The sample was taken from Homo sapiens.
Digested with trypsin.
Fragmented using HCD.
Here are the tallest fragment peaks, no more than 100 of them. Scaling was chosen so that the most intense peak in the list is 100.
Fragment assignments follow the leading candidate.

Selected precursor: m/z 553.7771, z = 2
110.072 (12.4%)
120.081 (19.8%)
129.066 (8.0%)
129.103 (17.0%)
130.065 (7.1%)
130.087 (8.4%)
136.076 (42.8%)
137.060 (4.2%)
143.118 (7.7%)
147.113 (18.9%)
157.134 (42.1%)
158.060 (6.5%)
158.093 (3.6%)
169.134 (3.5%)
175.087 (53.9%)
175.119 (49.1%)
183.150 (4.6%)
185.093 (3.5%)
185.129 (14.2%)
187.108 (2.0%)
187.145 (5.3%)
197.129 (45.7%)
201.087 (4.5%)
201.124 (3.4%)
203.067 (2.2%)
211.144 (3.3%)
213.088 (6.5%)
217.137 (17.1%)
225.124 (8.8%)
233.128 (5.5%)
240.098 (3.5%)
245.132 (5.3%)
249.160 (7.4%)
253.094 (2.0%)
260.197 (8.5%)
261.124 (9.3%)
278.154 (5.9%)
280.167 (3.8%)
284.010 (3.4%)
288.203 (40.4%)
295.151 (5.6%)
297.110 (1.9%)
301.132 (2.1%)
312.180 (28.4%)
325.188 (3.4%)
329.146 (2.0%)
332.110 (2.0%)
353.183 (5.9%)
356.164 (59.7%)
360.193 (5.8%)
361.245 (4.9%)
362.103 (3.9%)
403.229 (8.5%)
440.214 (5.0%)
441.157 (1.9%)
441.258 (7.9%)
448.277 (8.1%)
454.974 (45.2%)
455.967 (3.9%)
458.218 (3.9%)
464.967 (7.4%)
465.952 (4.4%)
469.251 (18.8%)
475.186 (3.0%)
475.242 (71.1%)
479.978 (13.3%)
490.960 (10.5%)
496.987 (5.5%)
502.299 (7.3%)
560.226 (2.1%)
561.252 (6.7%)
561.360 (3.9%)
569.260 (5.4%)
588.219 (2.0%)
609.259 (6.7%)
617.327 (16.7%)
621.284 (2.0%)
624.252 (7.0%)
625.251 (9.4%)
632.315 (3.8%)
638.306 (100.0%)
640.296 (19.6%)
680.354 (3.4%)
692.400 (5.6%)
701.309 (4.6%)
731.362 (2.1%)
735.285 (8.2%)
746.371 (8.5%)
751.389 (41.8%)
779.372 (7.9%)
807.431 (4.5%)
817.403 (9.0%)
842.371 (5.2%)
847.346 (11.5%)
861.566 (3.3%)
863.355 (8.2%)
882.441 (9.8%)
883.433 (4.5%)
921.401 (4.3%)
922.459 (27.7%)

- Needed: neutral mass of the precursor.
  1105.540 Da [(m/z − 1.00728) × 2].

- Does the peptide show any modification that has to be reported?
  Yes, specifically cyclisation to pyroglutamate on the N-terminus.

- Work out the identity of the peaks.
    175.119 y(1)
  312.180 y(2)
  475.242 y(3)
  638.306 y(4)
  751.389 y(5)
  225.124 b(2)
  356.164 b(3)
  469.251 b(4)
  632.315 b(5)
  158.093 y(1)-NH3
  295.151 y(2)-NH3
  458.218 y(3)-NH3
  621.284 y(4)-NH3
  197.129 a(2)
  441.258 a(4)
  217.137 internal LM-CO
  245.132 internal LM
  301.132 internal YH
  110.072 imm H
  136.076 imm Y

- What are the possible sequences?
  {"[-17.0265]-QLMLYYHR": "confident, 99%"}